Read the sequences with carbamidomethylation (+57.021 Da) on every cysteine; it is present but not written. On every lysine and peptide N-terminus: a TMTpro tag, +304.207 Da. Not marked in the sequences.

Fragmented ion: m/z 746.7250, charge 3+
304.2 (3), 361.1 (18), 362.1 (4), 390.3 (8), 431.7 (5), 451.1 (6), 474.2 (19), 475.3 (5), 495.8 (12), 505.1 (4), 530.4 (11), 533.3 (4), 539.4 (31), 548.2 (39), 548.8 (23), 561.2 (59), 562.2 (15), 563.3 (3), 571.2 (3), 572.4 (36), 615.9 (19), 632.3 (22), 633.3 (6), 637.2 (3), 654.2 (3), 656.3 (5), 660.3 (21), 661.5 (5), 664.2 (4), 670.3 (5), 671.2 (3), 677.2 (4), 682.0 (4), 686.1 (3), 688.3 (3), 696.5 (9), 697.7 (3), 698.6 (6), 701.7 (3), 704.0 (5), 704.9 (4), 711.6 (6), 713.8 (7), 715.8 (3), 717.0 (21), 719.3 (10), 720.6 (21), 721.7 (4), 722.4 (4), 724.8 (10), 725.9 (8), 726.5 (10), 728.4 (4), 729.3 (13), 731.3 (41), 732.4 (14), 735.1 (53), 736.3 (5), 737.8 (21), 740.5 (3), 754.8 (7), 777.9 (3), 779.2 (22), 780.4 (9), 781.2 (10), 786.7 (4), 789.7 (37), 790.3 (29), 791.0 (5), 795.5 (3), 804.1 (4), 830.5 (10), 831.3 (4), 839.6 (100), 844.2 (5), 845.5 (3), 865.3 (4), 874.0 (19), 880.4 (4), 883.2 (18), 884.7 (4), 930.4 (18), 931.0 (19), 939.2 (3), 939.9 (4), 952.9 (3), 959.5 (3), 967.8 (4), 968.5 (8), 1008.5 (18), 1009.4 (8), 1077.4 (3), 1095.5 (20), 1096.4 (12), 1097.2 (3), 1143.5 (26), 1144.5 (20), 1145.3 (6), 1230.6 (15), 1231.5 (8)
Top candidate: DIVM(ox)TQSPDSLAVSLGER
P(correct): 99%
Molecular formula: C88[13C]7H161N23[15N]2O34S
Explained intensity: 54%
Bond coverage: 13 of 17
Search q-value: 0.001
Neutral mass: 2237.153 Da
Annotated peaks:
b13++	839.6
y5+	561.2
y7+	731.3
b7++	548.2
b12++	789.7
y11++	572.4
y11+	1143.5
b3+	632.3
y6+	660.3
y11+ isotope	1144.5
b7+	1095.5
y4+	474.2
b14-H2O++	874.0
y12++	615.9
b6+	1008.5
b15-H2O++	930.4
y3+	361.1
y5+ isotope	562.2
y12+	1230.6
y7+ isotope	732.4
b7+ isotope	1096.4
b13-H2O++	830.5
y12+ isotope	1231.5
b6+ isotope	1009.4
b4++	390.3
b3+ isotope	633.3
y4+ isotope	475.3
y6+ isotope	661.5
b5+	880.4
b2+	533.3
y3+ isotope	362.1
b9++	654.2
y2+	304.2

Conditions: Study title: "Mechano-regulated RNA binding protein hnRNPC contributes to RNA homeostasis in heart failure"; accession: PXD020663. Sample: Homo sapiens. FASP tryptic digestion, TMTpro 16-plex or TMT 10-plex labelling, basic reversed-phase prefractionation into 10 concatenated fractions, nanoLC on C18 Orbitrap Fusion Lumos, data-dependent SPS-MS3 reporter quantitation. Protein cleavage by trypsin. Instrument and fragmentation method: Orbitrap Fusion Lumos, CID. Fragments were measured at unit resolution, so match them within 0.5 m/z.